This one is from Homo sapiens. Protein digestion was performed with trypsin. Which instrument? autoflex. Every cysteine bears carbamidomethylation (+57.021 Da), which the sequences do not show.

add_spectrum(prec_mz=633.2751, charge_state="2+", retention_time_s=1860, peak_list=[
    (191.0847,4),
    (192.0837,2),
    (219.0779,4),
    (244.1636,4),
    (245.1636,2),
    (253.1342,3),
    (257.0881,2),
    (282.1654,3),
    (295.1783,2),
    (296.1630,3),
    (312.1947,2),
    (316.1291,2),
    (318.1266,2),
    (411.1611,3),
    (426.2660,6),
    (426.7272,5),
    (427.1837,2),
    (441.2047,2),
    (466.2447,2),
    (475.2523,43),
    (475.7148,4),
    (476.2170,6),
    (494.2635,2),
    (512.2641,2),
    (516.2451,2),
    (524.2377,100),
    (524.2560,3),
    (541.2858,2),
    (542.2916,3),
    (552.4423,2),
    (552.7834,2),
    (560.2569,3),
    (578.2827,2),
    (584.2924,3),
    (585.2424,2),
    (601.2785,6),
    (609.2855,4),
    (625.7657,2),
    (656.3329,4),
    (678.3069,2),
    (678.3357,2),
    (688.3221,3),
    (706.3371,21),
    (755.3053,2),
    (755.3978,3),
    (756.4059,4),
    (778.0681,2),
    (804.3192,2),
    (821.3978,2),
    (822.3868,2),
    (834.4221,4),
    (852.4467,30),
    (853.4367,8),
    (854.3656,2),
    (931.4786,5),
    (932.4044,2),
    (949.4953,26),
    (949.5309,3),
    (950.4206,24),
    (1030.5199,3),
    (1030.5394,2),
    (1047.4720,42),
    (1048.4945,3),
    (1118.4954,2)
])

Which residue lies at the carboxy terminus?
Lysine, K.

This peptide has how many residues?
A total of 11 residues.

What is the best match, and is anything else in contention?
M(ox)APPVDDLS(ph)PK [99%]

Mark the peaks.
{"y2": 244.1636, "y3": 411.1611, "y4": 524.2560, "y7^2": 427.1837, "y8": 950.4206, "y8^2": 475.7148, "y9": 1047.4720, "y9^2": 524.2377, "y10": 1118.4954, "b2": 219.0779, "b3": 316.1291, "y4-98": 426.2660, "y5-98": 541.2858, "y6-98": 656.3329, "y7-98": 755.3978, "y8-98": 852.4467, "y8-18": 932.4044, "y8-98^2": 426.7272, "y9-98": 949.4953, "y9-98^2": 475.2523, "b7-64": 678.3069, "a2": 191.0847, "prec-98^2": 584.2924, "prec-64^2": 601.2785}

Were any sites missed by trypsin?
The peptide contains none.

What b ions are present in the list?
b2 and b3.

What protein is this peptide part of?
PHD finger protein 3 (PHF3, Q92576), residues 1125 to 1135.